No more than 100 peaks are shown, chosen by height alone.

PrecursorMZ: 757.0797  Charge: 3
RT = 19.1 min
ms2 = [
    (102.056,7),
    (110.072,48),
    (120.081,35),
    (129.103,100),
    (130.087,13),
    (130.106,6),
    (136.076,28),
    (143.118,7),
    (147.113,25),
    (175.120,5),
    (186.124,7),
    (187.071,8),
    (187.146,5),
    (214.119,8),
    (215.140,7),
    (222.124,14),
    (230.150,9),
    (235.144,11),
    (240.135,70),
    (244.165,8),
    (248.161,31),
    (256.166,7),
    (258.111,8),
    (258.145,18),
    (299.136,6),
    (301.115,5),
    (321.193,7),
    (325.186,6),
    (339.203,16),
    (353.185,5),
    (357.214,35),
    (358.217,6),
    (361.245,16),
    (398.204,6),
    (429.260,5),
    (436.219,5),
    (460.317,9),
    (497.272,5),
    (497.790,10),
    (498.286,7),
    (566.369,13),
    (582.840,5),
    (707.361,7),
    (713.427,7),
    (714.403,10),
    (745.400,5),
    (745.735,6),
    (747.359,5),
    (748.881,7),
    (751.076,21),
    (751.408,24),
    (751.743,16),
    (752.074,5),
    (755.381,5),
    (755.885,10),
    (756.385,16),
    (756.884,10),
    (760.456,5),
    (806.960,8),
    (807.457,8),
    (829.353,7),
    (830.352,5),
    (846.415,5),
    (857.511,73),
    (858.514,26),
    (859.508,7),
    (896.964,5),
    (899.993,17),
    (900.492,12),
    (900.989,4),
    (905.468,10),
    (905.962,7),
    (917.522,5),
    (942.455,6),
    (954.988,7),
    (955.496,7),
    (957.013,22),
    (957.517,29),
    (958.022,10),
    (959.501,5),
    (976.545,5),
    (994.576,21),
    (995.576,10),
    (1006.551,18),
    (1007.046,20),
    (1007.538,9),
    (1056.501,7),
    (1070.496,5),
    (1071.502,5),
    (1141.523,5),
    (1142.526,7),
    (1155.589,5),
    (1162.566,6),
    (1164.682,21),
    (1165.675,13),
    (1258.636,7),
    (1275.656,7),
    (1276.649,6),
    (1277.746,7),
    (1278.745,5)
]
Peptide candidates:
1. EKVNGESTFIGIHPSNVVLTK (prob. 99%)
Theoretical neutral mass: 2268.2114 Da; Precursor mass error: +2.6 ppm; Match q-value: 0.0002; Source protein: 60S ribosomal protein L26, putative (PF3D7_0312800, O77364); Position in protein: 87-107; Protein's organism: Plasmodium falciparum; Neutral mass: 2268.217 Da; Residues whose order the peaks leave open: E1-K2, G5-E6, S7-F9, S15-V17
Marked peaks:
102.056 a1
110.072 imm. H
120.081 imm. F
129.103 y1-H2O
130.087 y1-NH3
130.106 y1-H2O isotope
147.113 y1
186.124 int(VN-CO)
187.071 int(GE)
187.146 int(LT-CO)
214.119 int(VN)
215.140 int(LT)
230.150 a2
240.135 b2-H2O
248.161 y2
258.145 b2
299.136 int(PSN)
301.115 int(NGE)
339.203 b3-H2O
357.214 b3
358.217 b3 isotope
361.245 y3
398.204 int(PSNV)
429.260 y8++
460.317 y4
497.272 int(PSNVV)
497.790 y9++
582.840 y11++
751.076 prec-H2O+++
751.408 prec-H2O+++ isotope
751.743 prec-H2O+++ 2nd isotope
752.074 prec-H2O+++ 3rd isotope
755.381 b14++
760.456 y7
806.960 y15++
807.457 y15++ isotope
857.511 y8
858.514 y8 isotope
896.964 b17-NH3++
899.993 y17++
900.492 y17++ isotope
900.989 y17++ 2nd isotope
905.468 b17++
905.962 b17++ isotope
954.988 b18++
955.496 b18++ isotope
957.013 y18++
957.517 y18++ isotope
958.022 y18++ 2nd isotope
976.545 y9-H2O
994.576 y9
995.576 y9 isotope
1006.551 y19++
1007.046 y19++ isotope
1162.566 b11
1164.682 y11
1258.636 b12-NH3
1275.656 b12
1276.649 b12 isotope
1277.746 y12
1278.745 y12 isotope

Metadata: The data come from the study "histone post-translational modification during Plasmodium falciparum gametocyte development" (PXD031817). In terms of species, the sample is from Plasmodium falciparum 3D7. Conditions of this sample: strain: 3D7; material: gametocytes; extract: acid-extracted histones, in-gel digest. Peptides were generated by digestion with trypsin. The instrument was Q Exactive Plus.